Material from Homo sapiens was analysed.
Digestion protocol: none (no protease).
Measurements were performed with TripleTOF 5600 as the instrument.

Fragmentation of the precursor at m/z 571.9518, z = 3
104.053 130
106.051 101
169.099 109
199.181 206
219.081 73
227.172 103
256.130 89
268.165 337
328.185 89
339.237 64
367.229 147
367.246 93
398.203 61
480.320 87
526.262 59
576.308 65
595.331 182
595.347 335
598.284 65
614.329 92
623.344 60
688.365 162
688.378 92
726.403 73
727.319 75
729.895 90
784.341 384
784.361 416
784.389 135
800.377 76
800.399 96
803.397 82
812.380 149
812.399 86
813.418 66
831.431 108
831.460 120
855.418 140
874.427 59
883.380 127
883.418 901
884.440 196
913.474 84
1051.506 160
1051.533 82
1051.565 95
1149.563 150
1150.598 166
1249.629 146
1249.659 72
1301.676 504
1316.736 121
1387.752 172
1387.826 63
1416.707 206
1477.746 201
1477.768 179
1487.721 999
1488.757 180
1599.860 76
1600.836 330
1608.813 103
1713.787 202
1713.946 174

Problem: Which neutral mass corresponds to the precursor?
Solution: The neutral mass is 1712.834 Da, from (m/z − 1.00728) × 3.

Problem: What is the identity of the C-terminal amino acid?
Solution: Serine (S).

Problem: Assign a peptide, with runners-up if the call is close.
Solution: APKGDEEGVPAVVIDMS - 0.99

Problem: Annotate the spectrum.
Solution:
104.05 → imm. M
106.05 → y1
169.10 → b2
219.08 → y2-H2O
268.17 → int VPA
328.19 → int VID
398.20 → int PKGD
480.32 → int PAVVI
526.26 → b11^2
595.35 → int PAVVID
598.28 → b6
727.32 → b7
784.34 → b8
813.42 → y8-H2O
831.43 → y8
855.42 → a9
883.42 → b9
1051.51 → b11
1249.63 → b13
1477.75 → b15
1608.81 → b16
Apparently also in the isolation window: LLADARSLADIAREEA (3+), giving y6 688.37, y8 874.43, y12 1301.68, y13 1416.71, y15 1600.84